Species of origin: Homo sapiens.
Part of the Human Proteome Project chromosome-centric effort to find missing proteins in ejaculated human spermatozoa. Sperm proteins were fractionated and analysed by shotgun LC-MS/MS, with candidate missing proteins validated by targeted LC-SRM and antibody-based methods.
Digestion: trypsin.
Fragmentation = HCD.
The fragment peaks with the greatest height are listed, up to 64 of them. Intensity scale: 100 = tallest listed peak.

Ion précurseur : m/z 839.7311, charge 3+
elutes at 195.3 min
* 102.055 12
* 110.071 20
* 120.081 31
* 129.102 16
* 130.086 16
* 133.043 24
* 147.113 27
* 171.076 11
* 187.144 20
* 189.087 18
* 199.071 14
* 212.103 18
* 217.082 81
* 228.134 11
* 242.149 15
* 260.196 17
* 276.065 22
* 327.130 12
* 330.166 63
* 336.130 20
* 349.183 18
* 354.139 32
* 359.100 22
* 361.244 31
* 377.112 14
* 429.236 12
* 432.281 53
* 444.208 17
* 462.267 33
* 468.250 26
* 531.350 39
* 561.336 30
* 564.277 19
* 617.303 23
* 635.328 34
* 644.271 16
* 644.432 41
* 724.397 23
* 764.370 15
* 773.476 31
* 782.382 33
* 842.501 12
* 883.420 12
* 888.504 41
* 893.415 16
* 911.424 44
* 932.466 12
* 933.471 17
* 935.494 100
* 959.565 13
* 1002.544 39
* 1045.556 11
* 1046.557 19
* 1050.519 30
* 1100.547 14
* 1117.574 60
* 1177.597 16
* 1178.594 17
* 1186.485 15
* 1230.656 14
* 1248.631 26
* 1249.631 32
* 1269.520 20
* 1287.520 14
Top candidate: ESHPLAFEC(cam)DTLDNN(deam)EIVATIK [confident]
PTMs: carbamidomethylation on C9 and deamidation on N15 | Chemical formula: C108H169N27O40S | Explained intensity: 64% | Species: Homo sapiens | Residues the ladder does not order: E1-S2, P4-L5, A6-F7, C9-D10
Peak assignments:
b2 217.082
internal DTL 330.166
y10 1117.574
y4 432.281
b8 911.424
y6 644.432
y8 888.504
y9 1002.544
y5 531.350
b7 782.382
b3 354.139
immonium F 120.081
y3 361.244
y7 773.476
y1 147.113
immonium C(cam) 133.043
b6-H2O 617.303
internal C(cam)D 276.065
internal C(cam)DT-H2O 359.100
b3-H2O 336.130
immonium H 110.071
b11-H2O 1269.520
b5 564.277
a2 189.087
y2 260.196
internal TLDN 444.208
y1-NH3 130.086
b11(2+) 644.271
b8-H2O 893.415
y1-H2O 129.102
b7-H2O 764.370
b10 1186.485
y11 1230.656
internal C(cam)DT 377.112
b2-H2O 199.071
b11 1287.520
y10-NH3 1100.547
a1 102.055